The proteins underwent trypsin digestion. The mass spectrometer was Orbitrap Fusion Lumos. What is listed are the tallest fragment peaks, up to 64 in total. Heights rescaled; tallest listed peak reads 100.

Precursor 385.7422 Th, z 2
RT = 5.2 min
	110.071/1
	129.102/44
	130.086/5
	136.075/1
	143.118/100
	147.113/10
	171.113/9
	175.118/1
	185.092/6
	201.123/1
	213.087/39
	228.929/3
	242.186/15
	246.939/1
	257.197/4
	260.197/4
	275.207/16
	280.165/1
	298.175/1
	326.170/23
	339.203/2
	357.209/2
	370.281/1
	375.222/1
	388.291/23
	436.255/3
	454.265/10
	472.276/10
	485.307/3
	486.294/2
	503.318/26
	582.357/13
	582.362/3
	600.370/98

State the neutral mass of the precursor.
769.470 Da; that is (m/z − 1.00728) times 2.

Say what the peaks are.
147.113 y1 +K, 275.207 y2 +K, 388.291 y3 +L, 503.318 y4 +D, 600.370 y5 +P, 171.113 b2 +GL, 129.102 y1-18, 130.086 y1-17, 257.197 y2-18, 370.281 y3-18, 485.307 y4-18, 486.294 y4-17, 582.362 y5-18, 143.118 a2, 185.092 internal PD-28, 213.087 internal PD, 242.186 internal LK, 326.170 internal LPD, 357.209 internal DLK, 454.265 internal PDLK

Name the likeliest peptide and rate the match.
1) GLPDLKK - 98%

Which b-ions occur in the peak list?
b2.

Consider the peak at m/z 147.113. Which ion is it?
The peak at m/z 147.113 is the ion y1, which here means the last residue (K), charge 1+.

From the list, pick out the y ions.
y1, y2, y3, y4 and y5.